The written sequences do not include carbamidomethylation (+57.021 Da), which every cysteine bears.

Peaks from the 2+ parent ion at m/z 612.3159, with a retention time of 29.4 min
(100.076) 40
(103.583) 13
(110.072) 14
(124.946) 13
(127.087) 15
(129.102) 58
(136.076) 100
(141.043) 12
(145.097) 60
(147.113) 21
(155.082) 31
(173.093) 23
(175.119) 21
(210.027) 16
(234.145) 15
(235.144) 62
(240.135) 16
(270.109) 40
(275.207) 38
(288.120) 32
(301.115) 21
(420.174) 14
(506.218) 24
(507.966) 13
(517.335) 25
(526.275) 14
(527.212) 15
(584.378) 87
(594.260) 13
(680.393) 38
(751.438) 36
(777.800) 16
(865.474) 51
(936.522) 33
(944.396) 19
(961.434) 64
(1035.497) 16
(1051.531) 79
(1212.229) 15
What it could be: {"ATDANAYLEKK": "confident, 99%"}
Modified residues: none
Elemental formula: C53H86N14O19
Error: -1.7 ppm
Cleavages seen: 8 of 10
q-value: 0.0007
Observed mass: 1222.617 Da
Residues the ladder does not order: A1-T2, L8-E9
Peak annotations: 129.102 (y1-H2O), 136.076 (immonium Y), 145.097 (a2), 147.113 (y1), 155.082 (b2-H2O), 173.093 (b2), 270.109 (b3-H2O), 275.207 (y2), 288.120 (b3), 301.115 (int. DAN), 517.335 (y4), 526.275 (y9(2+)), 527.212 (b6-NH3), 680.393 (y5), 751.438 (y6), 865.474 (y7), 936.522 (y8), 1051.531 (y9)

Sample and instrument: Protease for the digest: trypsin. Instrument: Q Exactive; fragmentation: HCD.